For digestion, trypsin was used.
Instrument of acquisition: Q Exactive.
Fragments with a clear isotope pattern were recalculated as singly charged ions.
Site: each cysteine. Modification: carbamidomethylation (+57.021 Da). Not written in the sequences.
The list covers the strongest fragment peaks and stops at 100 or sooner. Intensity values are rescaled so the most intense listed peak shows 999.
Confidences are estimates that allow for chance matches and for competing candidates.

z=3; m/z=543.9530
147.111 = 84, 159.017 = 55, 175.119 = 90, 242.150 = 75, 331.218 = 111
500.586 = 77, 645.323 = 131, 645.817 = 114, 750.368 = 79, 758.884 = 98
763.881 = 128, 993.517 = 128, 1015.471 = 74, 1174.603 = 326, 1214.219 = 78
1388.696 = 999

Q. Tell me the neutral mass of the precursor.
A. 1628.837 Da, the result of (m/z minus 1.00728) times 3.

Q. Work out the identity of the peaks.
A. 175.119 y1, 242.150 b2, 331.218 y2, 645.323 y10++, 750.368 y12-NH3++, 758.884 y12++, 1174.603 y9, 1388.696 y11

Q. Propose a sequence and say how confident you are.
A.
#1 LQVDEITEEIERR, high

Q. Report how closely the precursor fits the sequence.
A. The theoretical m/z is 543.9529, which gives an error of +0.1 ppm.

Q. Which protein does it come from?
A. Transcription termination factor 2 (CELE_T23H2.3, P91494), residues 267 to 279.

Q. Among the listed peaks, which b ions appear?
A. b2.